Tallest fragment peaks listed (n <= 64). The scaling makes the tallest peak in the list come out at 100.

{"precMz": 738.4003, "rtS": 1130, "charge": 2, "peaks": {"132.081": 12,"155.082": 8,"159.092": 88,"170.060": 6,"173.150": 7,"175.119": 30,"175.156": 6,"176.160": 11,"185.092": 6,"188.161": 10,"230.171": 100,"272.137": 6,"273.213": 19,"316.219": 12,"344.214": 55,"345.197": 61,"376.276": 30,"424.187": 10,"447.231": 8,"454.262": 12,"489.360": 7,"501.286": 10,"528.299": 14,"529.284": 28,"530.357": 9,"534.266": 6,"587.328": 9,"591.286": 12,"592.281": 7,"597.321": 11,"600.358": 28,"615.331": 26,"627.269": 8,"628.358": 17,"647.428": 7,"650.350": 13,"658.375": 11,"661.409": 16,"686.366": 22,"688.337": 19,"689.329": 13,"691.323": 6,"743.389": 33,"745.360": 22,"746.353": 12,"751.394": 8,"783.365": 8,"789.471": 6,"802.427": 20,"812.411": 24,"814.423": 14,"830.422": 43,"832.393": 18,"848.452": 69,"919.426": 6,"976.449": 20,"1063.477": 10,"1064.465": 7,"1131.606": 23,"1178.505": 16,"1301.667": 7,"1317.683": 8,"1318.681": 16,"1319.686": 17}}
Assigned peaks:
cleaved tag 230.17
b1 345.20
y1 376.28
a3 501.29
b3 529.28
a4 600.36
b4 628.36
y4 650.35
y5 751.39
y6 848.45
y9 1131.61
Peptide candidates:
1. (+229.16)-DPSVPTGGC(+57.02)K(+229.16): 99%
Formula: C57[13C]8H108N14[15N]2O20S
Theoretical neutral mass: 1474.7856 Da
Precursor error: +0.3 ppm
Share of listed intensity explained: 32%
Taxon: Homo sapiens
Measured neutral mass: 1474.786 Da
Stretches of unproven order: P2-S3, G7-C9

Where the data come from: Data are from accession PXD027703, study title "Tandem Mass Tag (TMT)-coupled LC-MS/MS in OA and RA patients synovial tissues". The sample was sourced from Homo sapiens. Experimental condition: run type: fraction series; material: synovial tissue; mixed groups: rheumatoid arthritis pools and osteoarthritis pools; extract: high pH reversed-phase peptide fraction. Proteins were cut into peptides with trypsin. Acquisition: HCD on Q Exactive.